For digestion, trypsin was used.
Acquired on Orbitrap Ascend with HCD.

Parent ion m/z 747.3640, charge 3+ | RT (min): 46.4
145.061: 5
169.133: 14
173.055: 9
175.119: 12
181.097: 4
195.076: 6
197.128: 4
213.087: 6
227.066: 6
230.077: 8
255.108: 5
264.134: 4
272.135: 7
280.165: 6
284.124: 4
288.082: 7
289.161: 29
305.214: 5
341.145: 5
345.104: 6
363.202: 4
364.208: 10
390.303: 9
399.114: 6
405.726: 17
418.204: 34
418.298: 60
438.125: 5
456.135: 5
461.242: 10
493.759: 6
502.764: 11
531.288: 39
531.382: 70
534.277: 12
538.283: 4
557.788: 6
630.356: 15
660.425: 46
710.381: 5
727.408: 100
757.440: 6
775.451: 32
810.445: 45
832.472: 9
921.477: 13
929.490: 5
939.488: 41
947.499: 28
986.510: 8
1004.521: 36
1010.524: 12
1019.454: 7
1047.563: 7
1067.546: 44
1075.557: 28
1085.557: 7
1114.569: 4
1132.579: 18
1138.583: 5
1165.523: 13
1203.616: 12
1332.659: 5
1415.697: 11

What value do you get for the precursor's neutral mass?
2239.070 Da = 3 × (m/z − 1.00728).

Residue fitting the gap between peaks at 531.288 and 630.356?
They sit 99.068 apart, and that matches valine (V) (residue mass 99.068).

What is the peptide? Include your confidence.
[+304.2071]-IIEDGDGAGAET[+79.9663]PVIENR
Chance of being right: 99%

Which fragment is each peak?
175.12  y1+
289.16  y2+
418.20  y3+
531.29  y4+
630.36  y5+
727.41  y6+
364.21  y6++
1165.52  y10+
418.30  b1+
531.38  b2+
660.43  b3+
775.45  b4+
832.47  b5+
947.50  b6+
1004.52  b7+
1075.56  b8+
1132.58  b9+
1203.62  b10+
1332.66  b11+
272.14  y2-NH3+
710.38  y6-NH3+
810.45  y7-H3PO4+
405.73  y7-H3PO4++
939.49  y8-H3PO4+
1019.45  y8-H2O+
1010.52  y9-H3PO4+
1067.55  y10-H3PO4+
534.28  y10-H3PO4++
1138.58  y11-H3PO4+
757.44  b4-H2O+
929.49  b6-H2O+
986.51  b7-H2O+
1114.57  b9-H2O+
1415.70  b12-H3PO4+
390.30  a1+
1047.56  a8+
145.06  internal DG-CO
169.13  internal PV-CO
173.06  internal DG
197.13  internal PV
230.08  internal GDG
288.08  internal DGD
345.10  internal DGDG
305.21  whole tag

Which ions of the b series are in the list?
b1, b2, b3, b4, b5, b6, b7, b8, b9, b10 and b11.